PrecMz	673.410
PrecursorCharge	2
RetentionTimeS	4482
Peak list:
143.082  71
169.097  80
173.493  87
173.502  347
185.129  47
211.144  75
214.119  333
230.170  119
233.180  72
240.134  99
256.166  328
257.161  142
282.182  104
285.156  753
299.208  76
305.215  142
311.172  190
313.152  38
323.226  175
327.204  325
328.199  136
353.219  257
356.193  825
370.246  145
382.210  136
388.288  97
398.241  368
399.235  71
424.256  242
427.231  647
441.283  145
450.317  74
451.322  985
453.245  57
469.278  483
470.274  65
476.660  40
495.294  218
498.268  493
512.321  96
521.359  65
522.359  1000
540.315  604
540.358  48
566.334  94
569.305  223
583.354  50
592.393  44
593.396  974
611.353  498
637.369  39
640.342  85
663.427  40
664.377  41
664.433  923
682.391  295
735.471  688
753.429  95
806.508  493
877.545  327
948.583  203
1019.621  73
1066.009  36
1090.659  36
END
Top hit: AAIAAAAAAAAAK(+304.21)
Probability correct: 99%
Modifications: a TMTpro tag on K13
Calculated monoisotopic mass: 1344.8050 Da
Matched intensity: 66%
Backbone bonds with an ion: 11 of 12
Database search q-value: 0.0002
Precursor neutral mass: 1344.805 Da
Assigned peaks:
522.36: y2
451.32: y1
593.40: y3
664.43: y4
285.16: int(AAAA)
735.47: y5
540.32: b7
611.35: b8
806.51: y6
469.28: b6
398.24: b5
214.12: int(AAA)
256.17: b3
877.55: y7
327.20: b4
682.39: b9
948.58: y8
370.25: a5
441.28: a6
305.22: cleaved tag
512.32: a7
753.43: b10
299.21: a4
1019.62: y9
143.08: b2
583.35: a8
185.13: int(AI)
664.38: b9-H2O
1090.66: y10

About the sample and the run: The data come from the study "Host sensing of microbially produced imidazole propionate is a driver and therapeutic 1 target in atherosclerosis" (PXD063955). The sample was prepared from Mus musculus. Proteins were subjected to digestion with trypsin. Run on Orbitrap Fusion, fragmented with HCD.